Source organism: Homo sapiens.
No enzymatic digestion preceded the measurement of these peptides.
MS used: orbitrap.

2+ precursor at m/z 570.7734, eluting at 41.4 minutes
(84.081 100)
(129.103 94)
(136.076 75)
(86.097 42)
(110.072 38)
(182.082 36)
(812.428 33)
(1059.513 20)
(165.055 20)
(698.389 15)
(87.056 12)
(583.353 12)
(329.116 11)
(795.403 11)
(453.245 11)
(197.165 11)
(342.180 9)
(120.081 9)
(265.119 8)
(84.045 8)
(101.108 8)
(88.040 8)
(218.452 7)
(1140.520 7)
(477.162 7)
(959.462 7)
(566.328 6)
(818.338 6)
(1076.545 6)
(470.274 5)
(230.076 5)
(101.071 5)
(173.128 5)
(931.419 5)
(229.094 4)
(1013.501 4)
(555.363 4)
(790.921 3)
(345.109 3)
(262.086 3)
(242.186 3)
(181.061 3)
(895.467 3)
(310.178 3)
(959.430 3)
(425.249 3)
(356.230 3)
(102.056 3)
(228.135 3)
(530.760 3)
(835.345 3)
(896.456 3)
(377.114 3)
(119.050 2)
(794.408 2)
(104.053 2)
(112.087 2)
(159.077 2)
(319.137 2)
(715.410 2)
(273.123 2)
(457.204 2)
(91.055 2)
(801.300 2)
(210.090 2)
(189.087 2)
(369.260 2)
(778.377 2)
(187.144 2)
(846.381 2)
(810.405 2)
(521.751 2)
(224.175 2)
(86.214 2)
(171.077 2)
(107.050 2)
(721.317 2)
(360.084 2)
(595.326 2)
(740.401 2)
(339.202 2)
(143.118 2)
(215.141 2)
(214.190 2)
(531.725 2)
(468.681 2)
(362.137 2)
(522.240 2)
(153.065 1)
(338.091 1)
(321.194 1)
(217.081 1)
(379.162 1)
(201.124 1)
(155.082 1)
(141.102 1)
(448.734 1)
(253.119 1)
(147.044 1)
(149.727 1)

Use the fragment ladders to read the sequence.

Taking the precursor at m/z 570.7734 with its charge of 2+, we get a neutral mass of 1139.532 Da.

From the N-terminus, the b series, with one proton (1.007) as its origin:
b2 242.186: +241.179 = maybe K + L/I; order not shown
b3 356.230: +114.044 = N
b4 470.274: +114.044 = N
b5 583.353: +113.079 = L/I
b6 698.389: +115.036 = D
b7 812.428: +114.039 = N
b8 959.462: +147.034 = M(+15.99)
Going from the last b ion to the whole peptide (MH+ minus water): 163.07 = Y

Putting the steps together: [gap 241.179]NNLDNM(ox)Y. This is not a full sequence. L stands for leucine or isoleucine, which have the same mass.

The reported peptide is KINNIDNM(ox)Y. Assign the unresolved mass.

Gap 241.179 -> KI (241.179)
The whole peptide comes to 1139.528 Da, against 1139.532 measured.

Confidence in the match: 99%
Ion assignments:
imm K-NH3: 84.081
imm L/I: 86.097
imm N: 87.056
imm D: 88.040
a1: 101.108
imm M: 104.053
imm Y: 136.076
y1: 182.082
a2: 214.190
b2-H2O: 224.175
b2: 242.186
y2-CH4SO: 265.119
y2: 329.116
b3-NH3: 339.202
int(INN): 342.180
b3: 356.230
int(DNM(ox)): 377.114
y3-CH4SO: 379.162
b4-NH3: 453.245
int(NNID): 457.204
b4: 470.274
a5: 555.363
b5-NH3: 566.328
b5: 583.353
b6: 698.389
y6-CH4SO: 721.317
b7-H2O: 794.408
b7-NH3: 795.403
b7: 812.428
b8-CH4SO: 895.467
b8: 959.462